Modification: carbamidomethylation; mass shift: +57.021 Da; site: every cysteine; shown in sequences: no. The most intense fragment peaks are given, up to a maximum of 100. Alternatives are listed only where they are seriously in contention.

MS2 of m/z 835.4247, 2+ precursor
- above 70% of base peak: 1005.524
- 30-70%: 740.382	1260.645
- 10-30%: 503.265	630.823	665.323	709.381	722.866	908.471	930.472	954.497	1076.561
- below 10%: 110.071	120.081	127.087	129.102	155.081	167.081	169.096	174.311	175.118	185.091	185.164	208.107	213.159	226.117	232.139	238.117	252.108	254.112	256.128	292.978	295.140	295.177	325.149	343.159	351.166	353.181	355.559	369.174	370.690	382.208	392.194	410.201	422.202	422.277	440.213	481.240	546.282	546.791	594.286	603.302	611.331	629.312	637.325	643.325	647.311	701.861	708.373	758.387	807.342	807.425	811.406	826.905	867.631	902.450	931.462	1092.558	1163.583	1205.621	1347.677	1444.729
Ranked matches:
- GPAPSPSAPPAPPWQGR (near certain)
Modified residues: none
Formula: C76H112N22O21
Monoisotopic mass: 1668.8372 Da
Mass error: -1.4 ppm
Matched intensity: 78%
Backbone bonds with an ion: 13 of 16
Source protein: Transcriptional enhancer factor TEF-3 (TEAD4, Q15561)
Taxon: Homo sapiens
Neutral mass: 1668.835 Da
Stretches of unproven order: G1-P2, P10-A11, W14-Q15
Peaks accounted for: y9 = 1005.524 | y6 = 740.382 | y12 = 1260.645 | y9^2 = 503.265 | b8 = 665.323 | y14^2 = 722.866 | y8 = 908.471 | y12^2 = 630.823 | b11 = 930.472 | y10 = 1076.561 | internal PSPSA = 440.213 | y14 = 1444.729 | y1 = 175.118 | b5 = 410.201 | b8-H2O = 647.311 | y4 = 546.282 | b3 = 226.117 | b2 = 155.081 | y13 = 1347.677 | internal PS = 185.091 | a8 = 637.325 | internal APS-H2O = 238.117 | y2 = 232.139 | y5 = 643.325 | a2 = 127.087 | y11 = 1163.583 | b3-H2O = 208.107 | internal PAPS = 353.181 | y15^2 = 758.387 | internal PA = 169.096 | b7 = 594.286 | prec-NH3^2 = 826.905 | internal PS-H2O = 167.081 | internal PSPS = 369.174 | b5-H2O = 392.194 | a5 = 382.208 | internal SPSA = 343.159 | internal APS = 256.128

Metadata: The sample was obtained from Homo sapiens. Tandem mass spectra were obtained by HCD.